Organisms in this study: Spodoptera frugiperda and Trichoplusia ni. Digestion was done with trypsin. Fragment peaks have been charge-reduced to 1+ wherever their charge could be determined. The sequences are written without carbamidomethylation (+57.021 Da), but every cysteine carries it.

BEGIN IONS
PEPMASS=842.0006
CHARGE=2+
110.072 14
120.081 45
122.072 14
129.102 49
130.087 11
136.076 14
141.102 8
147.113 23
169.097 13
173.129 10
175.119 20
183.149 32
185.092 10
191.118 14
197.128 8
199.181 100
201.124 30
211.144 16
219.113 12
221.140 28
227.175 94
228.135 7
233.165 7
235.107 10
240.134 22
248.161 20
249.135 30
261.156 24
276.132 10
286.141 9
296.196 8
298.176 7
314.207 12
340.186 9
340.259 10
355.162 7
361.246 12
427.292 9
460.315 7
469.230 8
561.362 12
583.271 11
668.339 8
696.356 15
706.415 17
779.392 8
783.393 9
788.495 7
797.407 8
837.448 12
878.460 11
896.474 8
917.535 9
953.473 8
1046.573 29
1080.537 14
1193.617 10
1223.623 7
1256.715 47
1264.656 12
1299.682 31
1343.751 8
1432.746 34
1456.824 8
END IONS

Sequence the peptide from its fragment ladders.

A precursor at m/z 842.0006 with charge 2+ means a neutral mass of 1681.987 Da.

Reading the y ions from the C-terminus, with water plus a proton (19.018) as the start:
y1 147.113: +128.095 = K
y2 248.161: +101.048 = T
y3 361.246: +113.085 = L/I
y4 460.315: +99.069 = V
y5 561.362: +101.047 = T
y7 788.495: +227.133 = tentatively A + R, or L/I + N, or Q + V, order unknown
y8 917.535: +129.040 = E
y9 1046.573: +129.038 = E
y11 1256.715: +210.142 = tentatively L/I + P, order unknown
y12 1343.751: +87.036 = S
y13 1456.824: +113.073 = L/I
Delta mass, final y ion to intact peptide (MH+): 226.17 = maybe L/I + L/I

b ladder from the N-terminus, baseline proton = 1.007:
b2 227.175: +226.168 = maybe L/I + L/I
b3 340.259: +113.084 = L/I
b4 427.292: +87.033 = S

From these steps alone: [226.168 Da]LS[210.142 Da]EE[227.133 Da]TVLTK. Each L may be isoleucine.

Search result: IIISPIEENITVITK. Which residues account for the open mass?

Gap 226.168 -> II (226.168)
Gap 210.142 -> PI (210.137)
Gap 227.133 -> NI (227.127)
Calculated mass 1681.987 Da; observed 1681.987 Da.

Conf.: high, 99%
Peaks accounted for: 147.11 y1, 248.16 y2, 361.25 y3, 460.32 y4, 561.36 y5, 788.50 y7, 917.54 y8, 1046.57 y9, 1256.72 y11, 1343.75 y12, 1456.82 y13, 227.18 b2, 340.26 b3, 427.29 b4, 129.10 y1-H2O, 130.09 y1-NH3, 199.18 a2, 296.20 int(IIS-H2O), 298.18 int(ISP), 314.21 int(IIS), 340.19 int(PIE), 469.23 int(PIEE), 583.27 int(PIEEN), 696.36 int(PIEENI)